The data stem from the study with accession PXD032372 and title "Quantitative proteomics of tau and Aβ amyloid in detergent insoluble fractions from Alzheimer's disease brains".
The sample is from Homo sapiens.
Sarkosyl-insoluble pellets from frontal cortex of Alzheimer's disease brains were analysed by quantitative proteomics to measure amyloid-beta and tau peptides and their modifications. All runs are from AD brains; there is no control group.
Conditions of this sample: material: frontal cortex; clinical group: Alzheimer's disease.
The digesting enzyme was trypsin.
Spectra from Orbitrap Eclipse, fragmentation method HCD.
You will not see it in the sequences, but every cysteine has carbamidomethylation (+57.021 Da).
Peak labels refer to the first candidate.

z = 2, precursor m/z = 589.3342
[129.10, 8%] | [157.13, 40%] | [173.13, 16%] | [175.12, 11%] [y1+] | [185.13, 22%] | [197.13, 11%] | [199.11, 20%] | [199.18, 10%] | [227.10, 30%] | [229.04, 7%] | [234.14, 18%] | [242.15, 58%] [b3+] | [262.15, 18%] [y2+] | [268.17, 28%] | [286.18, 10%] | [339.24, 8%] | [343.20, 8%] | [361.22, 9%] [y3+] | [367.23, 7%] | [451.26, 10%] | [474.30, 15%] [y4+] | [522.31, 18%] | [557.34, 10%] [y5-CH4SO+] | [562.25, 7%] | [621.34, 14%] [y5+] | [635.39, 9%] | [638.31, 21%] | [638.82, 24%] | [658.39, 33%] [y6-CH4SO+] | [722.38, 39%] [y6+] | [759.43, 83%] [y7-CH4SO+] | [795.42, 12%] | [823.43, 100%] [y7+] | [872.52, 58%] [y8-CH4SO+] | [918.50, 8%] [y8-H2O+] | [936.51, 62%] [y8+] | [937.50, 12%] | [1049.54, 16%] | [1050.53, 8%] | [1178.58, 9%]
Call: GAILTTM(+15.99)LVSR (prob. 99%)
Theoretical neutral mass: 1176.6536 Da; Error: +0.2 ppm; Matched intensity: 57%; Protein match: Calcium/calmodulin-dependent protein kinase type II subunit gamma (CAMK2G, Q13555); Location: 302-312; Organism: Homo sapiens; Measured neutral mass: 1176.654 Da; Order taken from the database: G1-I3